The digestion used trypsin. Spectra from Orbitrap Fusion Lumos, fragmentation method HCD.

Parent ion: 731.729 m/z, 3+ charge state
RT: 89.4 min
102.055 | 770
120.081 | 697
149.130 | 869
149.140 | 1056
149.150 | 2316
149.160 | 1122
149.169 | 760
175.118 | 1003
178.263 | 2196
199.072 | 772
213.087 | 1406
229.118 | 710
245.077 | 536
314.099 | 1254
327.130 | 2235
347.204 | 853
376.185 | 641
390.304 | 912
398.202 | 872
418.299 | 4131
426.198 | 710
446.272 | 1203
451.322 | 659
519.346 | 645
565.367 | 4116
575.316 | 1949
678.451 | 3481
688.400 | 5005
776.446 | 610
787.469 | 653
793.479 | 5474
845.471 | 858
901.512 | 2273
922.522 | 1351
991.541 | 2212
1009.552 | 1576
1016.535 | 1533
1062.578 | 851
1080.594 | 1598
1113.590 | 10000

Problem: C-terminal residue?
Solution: Arginine (R).

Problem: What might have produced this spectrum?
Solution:
  [+304.2071]-IFLDESAPDNVLEVTAR - almost certain

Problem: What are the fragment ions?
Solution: Imm-E (102.055), Imm-F (120.081), y1 (175.118), int. PD (213.087), int. LD (229.118), int. DE (245.077), int. PDN (327.130), y3 (347.204), int. FLD (376.185), a1 (390.304), b1 (418.299), int. PDNV (426.198), y4 (446.272), b2 (565.367), y5 (575.316), b3 (678.451), y6 (688.400), y7 (787.469), b4 (793.479), y8 (901.512), b5 (922.522), b6-H2O (991.541), b6 (1009.552), y9 (1016.535), b7-H2O (1062.578), b7 (1080.594), y10 (1113.590)

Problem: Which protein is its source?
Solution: E3 ubiquitin-protein ligase HECTD1 (Hectd1, Q69ZR2), residues 60 to 76.

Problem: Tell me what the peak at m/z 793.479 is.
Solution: What appears at m/z 793.479 is b4, namely the first 4 residues (IFLD), charge 1+.

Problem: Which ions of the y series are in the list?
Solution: y1, y3, y4, y5, y6, y7, y8, y9 and y10.